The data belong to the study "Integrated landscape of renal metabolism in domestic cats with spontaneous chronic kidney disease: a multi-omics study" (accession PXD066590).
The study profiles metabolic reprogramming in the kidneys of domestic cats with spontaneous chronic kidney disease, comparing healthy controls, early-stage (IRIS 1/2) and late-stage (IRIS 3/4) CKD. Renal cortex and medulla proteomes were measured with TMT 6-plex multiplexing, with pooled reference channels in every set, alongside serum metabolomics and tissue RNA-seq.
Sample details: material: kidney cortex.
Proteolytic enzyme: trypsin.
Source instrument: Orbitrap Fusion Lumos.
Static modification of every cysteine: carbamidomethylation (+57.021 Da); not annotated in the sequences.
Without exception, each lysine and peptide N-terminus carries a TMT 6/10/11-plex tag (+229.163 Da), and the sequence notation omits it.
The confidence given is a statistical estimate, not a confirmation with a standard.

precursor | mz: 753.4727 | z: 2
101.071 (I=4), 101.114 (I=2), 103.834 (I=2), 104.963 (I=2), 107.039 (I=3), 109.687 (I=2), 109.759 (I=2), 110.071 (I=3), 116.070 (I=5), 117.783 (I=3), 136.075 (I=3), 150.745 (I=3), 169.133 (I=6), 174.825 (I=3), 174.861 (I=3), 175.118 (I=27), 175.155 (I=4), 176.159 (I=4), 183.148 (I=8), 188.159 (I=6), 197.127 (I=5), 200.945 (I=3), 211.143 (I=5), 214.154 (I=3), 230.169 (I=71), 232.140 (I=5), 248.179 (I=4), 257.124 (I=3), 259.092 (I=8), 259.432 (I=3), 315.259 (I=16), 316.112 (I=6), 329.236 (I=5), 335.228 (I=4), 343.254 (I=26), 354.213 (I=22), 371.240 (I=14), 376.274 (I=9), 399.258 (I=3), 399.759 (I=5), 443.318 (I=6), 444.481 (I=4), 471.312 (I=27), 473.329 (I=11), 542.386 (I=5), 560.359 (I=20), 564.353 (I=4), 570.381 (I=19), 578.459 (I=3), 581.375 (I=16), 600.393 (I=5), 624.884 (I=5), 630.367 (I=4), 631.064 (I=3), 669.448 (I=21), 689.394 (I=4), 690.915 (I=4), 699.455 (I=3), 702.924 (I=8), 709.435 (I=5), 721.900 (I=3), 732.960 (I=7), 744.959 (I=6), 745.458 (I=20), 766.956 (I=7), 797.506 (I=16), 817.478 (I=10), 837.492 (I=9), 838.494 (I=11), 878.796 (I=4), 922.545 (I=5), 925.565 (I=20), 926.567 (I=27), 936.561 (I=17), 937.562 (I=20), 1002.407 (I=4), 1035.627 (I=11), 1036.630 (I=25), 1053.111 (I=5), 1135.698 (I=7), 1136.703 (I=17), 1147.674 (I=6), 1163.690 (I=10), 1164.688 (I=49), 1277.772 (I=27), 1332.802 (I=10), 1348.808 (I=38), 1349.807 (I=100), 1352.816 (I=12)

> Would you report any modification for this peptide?
No modification to report.

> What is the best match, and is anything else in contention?
- LQVVQQPLPVR | very high

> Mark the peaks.
175.118	y1
371.240	y3
581.375	y5
709.435	y6
837.492	y7
936.561	y8
1035.627	y9
1163.690	y10
343.254	b1
471.312	b2
570.381	b3
669.448	b4
797.506	b5
925.565	b6
1135.698	b8
354.213	y3-NH3
564.353	y5-NH3
315.259	a1
443.318	a2
542.386	a3
744.959	precursor-NH3 2+
101.071	Q immonium
230.169	whole tag
937.562	y8 iso1

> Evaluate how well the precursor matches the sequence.
Calculation gives m/z 753.4719, hence an error of +1.1 ppm.

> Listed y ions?
y1, y3, y5, y6, y7, y8, y9 and y10.

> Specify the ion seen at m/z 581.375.
For m/z 581.375, the assignment is y5: the last 5 residues (PLPVR), charge 1+.